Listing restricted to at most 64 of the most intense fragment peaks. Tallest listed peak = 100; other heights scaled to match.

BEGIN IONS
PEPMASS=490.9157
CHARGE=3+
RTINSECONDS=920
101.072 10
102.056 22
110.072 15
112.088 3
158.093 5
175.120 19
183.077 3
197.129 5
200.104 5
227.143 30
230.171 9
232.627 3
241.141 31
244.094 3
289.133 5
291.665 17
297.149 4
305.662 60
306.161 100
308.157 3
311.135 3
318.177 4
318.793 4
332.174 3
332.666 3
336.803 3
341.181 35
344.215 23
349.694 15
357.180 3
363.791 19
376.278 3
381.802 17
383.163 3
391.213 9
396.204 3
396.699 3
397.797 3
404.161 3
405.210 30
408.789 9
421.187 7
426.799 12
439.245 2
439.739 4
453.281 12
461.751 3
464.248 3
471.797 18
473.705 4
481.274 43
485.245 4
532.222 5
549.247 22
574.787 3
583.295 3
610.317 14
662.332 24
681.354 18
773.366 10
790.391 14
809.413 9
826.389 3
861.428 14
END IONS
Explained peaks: immonium Q = 101.072, immonium E = 102.056, immonium H = 110.072, immonium R-NH3 = 112.088, y1-NH3 = 158.093, y1 = 175.120, internal AQ = 200.104, intact tag = 230.171, b2-NH3^2 = 232.627, b2^2 = 241.141, internal QD = 244.094, y2-NH3 = 289.133, b3-NH3^2 = 297.149, b3^2 = 305.662, y2 = 306.161, b4-H2O^2 = 332.174, b4-NH3^2 = 332.666, b4^2 = 341.181, b1 = 344.215, internal IQD = 357.180, b5-H2O^2 = 396.204, b5-NH3^2 = 396.699, y3-NH3 = 404.161, b5^2 = 405.210, y3 = 421.187, a2 = 453.281, b6^2 = 461.751, b2-NH3 = 464.248, b2 = 481.274, p-NH3^3 = 485.245, y4-NH3 = 532.222, y4 = 549.247, b8-NH3^2 = 574.787, b8^2 = 583.295, b3 = 610.317, y5 = 662.332, b4 = 681.354, y6-NH3 = 773.366, y6 = 790.391, b5 = 809.413, y7 = 861.428
Best hit: (+229.16)-NHEAQIQDMR
How sure: confident, 99%
Modified residues: a TMT 6/10/11-plex tag on the N-terminus
Molecular formula: C57[13C]4H100N19[15N]O20S
Precursor error: +0.3 ppm
Intensity explained: 76%
Backbone bonds with an ion: 9 of 9
Protein match: Myosin-10 (Myh10, Q61879)
Position in protein: 1189-1198
Neutral mass: 1469.725 Da
Order not fixed by the main ion series: none

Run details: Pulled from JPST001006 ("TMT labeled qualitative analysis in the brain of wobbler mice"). The sample derives from Mus musculus. Conditions of this sample: material: brain; tmt mix: wobbler and wild type; fraction: 12. The digest was prepared with trypsin. Instrument | Q Exactive.